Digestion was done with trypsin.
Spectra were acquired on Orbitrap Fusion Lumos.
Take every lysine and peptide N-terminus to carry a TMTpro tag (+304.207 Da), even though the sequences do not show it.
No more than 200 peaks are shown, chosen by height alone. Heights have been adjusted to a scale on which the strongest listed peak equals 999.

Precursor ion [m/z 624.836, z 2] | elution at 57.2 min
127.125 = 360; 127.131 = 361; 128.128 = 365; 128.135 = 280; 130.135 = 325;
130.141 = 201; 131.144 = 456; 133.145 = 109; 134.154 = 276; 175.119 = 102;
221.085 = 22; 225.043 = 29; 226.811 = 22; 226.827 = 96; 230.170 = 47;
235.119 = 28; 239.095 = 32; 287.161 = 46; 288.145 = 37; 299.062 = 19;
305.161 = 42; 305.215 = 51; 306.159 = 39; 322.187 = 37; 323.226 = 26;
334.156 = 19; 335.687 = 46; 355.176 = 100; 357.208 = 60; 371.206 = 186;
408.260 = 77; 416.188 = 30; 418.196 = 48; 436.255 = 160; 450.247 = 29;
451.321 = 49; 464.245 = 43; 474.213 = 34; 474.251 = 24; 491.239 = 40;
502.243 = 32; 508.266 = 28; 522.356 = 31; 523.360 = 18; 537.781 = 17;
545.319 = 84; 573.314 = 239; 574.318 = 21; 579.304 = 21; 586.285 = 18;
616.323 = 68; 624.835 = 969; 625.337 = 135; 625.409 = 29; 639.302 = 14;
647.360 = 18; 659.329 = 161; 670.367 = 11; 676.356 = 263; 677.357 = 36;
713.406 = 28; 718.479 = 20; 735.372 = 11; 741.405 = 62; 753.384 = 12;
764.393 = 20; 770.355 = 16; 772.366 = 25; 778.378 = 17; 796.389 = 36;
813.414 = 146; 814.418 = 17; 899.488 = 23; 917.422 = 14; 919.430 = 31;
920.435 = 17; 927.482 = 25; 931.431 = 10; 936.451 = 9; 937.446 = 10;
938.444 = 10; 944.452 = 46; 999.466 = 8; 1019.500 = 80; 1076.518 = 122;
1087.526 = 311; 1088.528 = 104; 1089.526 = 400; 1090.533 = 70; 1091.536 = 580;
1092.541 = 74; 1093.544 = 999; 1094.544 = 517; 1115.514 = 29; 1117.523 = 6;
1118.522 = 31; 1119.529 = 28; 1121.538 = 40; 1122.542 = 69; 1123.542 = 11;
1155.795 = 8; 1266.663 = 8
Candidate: MHPAWFR
Estimated confidence: secure
Calculated monoisotopic mass: 1247.6558 Da | Observed mass: 1247.657 Da | Order taken from the database: none
Peak assignments:
* 127.125 = reporter
* 127.131 = reporter
* 128.128 = reporter
* 128.135 = reporter
* 130.135 = reporter
* 130.141 = reporter
* 131.144 = reporter
* 133.145 = reporter
* 134.154 = reporter
* 175.119 = y1
* 305.161 = y2-NH3
* 305.215 = intact tag
* 306.159 = HPA internal
* 322.187 = y2
* 355.176 = PAW internal
* 371.206 = b4^2
* 408.260 = a1
* 436.255 = b1
* 464.245 = b5^2
* 491.239 = y3-NH3
* 502.243 = PAWF internal
* 508.266 = y3
* 537.781 = b6^2
* 545.319 = a2
* 573.314 = b2
* 574.318 = b2+i
* 579.304 = y4
* 616.323 = precursor-NH3^2
* 624.835 = precursor^2
* 625.337 = precursor^2+i
* 659.329 = y5-NH3
* 670.367 = b3
* 676.356 = y5
* 677.357 = y5+i
* 713.406 = a4
* 741.405 = b4
* 796.389 = y6-NH3
* 813.414 = y6
* 814.418 = y6+i
* 899.488 = a5
* 927.482 = b5